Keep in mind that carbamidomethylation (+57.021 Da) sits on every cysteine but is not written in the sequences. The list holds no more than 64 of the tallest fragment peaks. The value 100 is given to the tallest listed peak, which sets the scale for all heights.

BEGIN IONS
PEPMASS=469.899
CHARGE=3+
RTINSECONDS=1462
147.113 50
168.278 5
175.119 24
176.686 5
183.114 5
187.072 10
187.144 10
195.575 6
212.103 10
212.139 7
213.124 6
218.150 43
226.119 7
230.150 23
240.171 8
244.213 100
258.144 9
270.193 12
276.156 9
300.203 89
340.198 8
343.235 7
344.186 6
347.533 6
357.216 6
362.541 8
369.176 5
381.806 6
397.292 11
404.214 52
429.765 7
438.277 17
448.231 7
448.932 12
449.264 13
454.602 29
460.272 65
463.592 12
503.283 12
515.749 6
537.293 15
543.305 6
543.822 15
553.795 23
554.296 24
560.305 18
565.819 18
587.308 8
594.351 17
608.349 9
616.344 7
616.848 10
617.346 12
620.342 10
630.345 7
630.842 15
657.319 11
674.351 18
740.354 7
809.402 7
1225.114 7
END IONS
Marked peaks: y1 +K = 147.113 | y2 +A = 218.150 | y4 +GE = 404.214 | y5 +V = 503.283 | y6 +G = 560.305 | y7 +N = 674.351 | b2 +TK = 230.150 | b3 +I = 343.235 | b5 +DE = 587.308 | y7-NH3 = 657.319 | b2-H2O = 212.139 | b2-NH3 = 213.124 | KID internal = 357.216
Match: TKIDEM[+15.9949]NGVGEAK
Assignment confidence: 99%
Mods: oxidation on M6; Molecular formula: C57H98N16O23S; Share of listed intensity explained: 26%; Cleavages seen: 9 of 12; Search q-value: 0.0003; Protein's organism: Entamoeba histolytica; Neutral mass: 1406.675 Da; Order not shown by the fragments: T1-K2, D4-E5, G10-E11

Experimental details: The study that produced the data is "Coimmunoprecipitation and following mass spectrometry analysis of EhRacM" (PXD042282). Sample source (organism): Entamoeba histolytica HM-1:IMSS. Experimental condition: strain: HM-1:IMSS; material: trophozoites; genotype: HA-EhRacM overexpression; treatment: DSP crosslinking; medium: BIS medium; extract: anti-HA co-immunoprecipitation eluate. Digestion: trypsin. The mass spectrometer used for acquisition was Orbitrap Fusion Lumos.